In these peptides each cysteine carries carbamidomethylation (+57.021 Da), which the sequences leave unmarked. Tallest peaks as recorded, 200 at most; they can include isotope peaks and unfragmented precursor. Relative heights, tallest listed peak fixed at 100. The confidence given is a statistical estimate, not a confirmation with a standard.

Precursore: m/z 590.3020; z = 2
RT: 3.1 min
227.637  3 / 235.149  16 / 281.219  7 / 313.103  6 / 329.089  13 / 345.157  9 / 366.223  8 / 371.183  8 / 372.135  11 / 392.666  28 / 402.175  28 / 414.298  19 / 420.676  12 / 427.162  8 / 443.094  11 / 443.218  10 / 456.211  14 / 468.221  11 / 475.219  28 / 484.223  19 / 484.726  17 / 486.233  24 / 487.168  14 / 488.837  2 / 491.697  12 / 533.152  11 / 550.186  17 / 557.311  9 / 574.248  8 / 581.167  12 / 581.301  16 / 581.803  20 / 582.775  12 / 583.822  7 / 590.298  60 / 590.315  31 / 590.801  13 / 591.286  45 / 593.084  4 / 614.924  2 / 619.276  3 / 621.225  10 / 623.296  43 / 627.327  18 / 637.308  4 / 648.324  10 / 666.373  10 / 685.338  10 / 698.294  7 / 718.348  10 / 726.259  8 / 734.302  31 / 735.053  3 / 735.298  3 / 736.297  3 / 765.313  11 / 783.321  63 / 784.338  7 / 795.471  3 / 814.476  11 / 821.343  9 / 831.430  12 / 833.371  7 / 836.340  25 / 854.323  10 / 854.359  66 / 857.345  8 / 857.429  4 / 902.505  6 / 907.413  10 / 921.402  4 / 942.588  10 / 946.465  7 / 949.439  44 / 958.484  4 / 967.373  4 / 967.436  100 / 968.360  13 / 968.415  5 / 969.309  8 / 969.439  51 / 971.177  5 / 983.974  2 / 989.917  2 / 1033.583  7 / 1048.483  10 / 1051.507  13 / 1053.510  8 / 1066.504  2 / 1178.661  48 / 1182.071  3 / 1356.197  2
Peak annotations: 345.157 = int. LAC, 468.221 = y4-H2O, 475.219 = y8-H2O++, 484.223 = y8++, 484.726 = y8++ iso1, 486.233 = y4, 550.186 = int. CHHD, 557.311 = b5, 581.301 = p-H2O++, 581.803 = p-H2O++ iso1, 590.298 = p++, 590.801 = p++ iso1, 623.296 = y5, 765.313 = y6-H2O, 783.321 = y6, 831.430 = b7, 836.340 = y7-H2O, 854.359 = y7, 946.465 = b8, 949.439 = y8-H2O, 967.436 = y8, 1048.483 = y9-H2O, 1066.504 = y9
Best match: LVLACHHDSK 90%; alternatively IVLACHHDSK 10%
Elemental formula: C50H82N16O15S; Calculated mass: 1178.5866 Da; Explained intensity: 45%; Bond coverage: 8 of 9

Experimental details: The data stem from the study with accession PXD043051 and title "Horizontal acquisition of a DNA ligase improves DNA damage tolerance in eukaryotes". Sample: Adineta vaga. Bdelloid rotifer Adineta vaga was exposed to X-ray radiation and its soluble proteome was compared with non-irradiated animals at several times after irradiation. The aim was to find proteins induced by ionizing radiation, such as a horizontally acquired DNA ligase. Sample details: material: whole animal soluble protein extract. Protease: trypsin. Spectra from timsTOF Pro.